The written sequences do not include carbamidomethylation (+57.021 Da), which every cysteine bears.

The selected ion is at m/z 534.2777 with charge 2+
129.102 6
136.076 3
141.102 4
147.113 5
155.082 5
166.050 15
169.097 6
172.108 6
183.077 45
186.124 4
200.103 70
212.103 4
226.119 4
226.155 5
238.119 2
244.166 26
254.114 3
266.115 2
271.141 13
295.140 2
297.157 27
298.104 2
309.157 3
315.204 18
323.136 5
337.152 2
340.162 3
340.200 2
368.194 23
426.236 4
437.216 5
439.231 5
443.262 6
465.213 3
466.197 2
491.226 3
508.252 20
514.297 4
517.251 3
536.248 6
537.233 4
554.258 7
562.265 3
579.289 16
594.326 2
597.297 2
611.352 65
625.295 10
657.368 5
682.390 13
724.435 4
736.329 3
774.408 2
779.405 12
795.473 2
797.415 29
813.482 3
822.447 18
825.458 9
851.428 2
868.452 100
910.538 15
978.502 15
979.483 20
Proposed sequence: AQAS[+27.9949]APAQAPK (prob. 0.90)
Molecular formula: C45H74N14O16
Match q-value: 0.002
Measured neutral mass: 1066.541 Da
Order taken from the database: A1-Q2
Peak identities: [(147.11, "y1"), (244.17, "y2"), (315.20, "y3"), (443.26, "y4"), (514.30, "y5"), (611.35, "y6"), (682.39, "y7"), (797.42, "y8"), (868.45, "y9"), (200.10, "b2"), (271.14, "b3"), (554.26, "b6"), (625.30, "b7"), (129.10, "y1-18"), (226.16, "y2-18"), (426.24, "y4-17"), (594.33, "y6-17"), (779.41, "y8-18"), (851.43, "y9-17"), (978.50, "y10-18"), (979.48, "y10-17"), (183.08, "b2-17"), (254.11, "b3-17"), (536.25, "b6-18"), (537.23, "b6-17"), (736.33, "b8-17"), (172.11, "a2"), (597.30, "a7"), (141.10, "int AP-28"), (169.10, "int AP"), (297.16, "int PAQ"), (368.19, "int APAQ")]

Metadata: The sample was sourced from Mus musculus. Sample conditions: strain: EGFP-SSC cell line; material: spermatogonial stem cell lysate; treatment: H3K9me2 peptide bait; time: 48 h differentiation co-culture; extract: biotin-streptavidin peptide pull-down, on-bead digest. Peptides were produced with trypsin as the protease. Source instrument: Orbitrap Fusion Lumos. Multiply charged fragments may be listed at their singly charged m/z, since the data were charge-deconvoluted.